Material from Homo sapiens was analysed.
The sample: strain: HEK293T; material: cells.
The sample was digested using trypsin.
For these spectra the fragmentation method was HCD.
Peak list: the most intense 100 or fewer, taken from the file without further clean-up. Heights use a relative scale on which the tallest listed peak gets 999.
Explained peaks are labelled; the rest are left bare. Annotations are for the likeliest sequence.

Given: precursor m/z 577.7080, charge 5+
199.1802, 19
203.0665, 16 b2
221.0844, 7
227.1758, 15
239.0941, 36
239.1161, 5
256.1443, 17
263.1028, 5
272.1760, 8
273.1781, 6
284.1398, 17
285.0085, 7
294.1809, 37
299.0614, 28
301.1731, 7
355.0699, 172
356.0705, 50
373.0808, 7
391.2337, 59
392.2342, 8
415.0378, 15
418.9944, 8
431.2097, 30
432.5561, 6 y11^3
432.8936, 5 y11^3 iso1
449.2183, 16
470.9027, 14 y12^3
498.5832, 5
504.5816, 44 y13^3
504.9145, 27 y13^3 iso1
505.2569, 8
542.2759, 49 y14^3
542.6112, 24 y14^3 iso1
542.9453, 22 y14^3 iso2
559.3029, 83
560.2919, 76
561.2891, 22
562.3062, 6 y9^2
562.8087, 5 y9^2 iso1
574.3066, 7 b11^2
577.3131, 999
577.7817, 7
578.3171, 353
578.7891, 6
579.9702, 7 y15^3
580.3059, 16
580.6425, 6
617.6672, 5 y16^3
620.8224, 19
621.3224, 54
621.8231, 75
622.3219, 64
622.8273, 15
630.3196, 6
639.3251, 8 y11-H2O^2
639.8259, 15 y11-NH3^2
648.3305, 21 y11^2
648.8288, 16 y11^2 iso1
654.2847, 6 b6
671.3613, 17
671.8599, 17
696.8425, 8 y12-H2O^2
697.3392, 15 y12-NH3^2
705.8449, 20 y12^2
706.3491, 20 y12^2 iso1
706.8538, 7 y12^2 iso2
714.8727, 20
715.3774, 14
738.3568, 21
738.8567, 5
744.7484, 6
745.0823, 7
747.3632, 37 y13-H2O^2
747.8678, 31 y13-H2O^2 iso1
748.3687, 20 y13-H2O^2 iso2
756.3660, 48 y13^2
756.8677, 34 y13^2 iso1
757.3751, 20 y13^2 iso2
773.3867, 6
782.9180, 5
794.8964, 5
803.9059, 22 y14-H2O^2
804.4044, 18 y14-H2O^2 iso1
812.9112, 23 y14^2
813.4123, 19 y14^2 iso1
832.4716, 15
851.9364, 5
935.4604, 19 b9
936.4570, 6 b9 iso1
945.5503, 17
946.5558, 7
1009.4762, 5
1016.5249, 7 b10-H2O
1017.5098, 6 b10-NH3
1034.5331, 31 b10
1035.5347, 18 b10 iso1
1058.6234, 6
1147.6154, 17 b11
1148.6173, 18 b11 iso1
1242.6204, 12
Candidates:
* DSSQVHPLAVLLLTDGDVHIRDDGRR | 0.90
Modifications: none
Chemical formula: C122H202N40O41
Calculated monoisotopic mass: 2883.4951 Da
Precursor error: +2.9 ppm
Share of listed intensity explained: 23%
Bonds covered: 10 of 25
Organism: Homo sapiens
Residues whose order the peaks leave open: D1-S2, S3-H6, P7-A9, G16-D17, V18-R26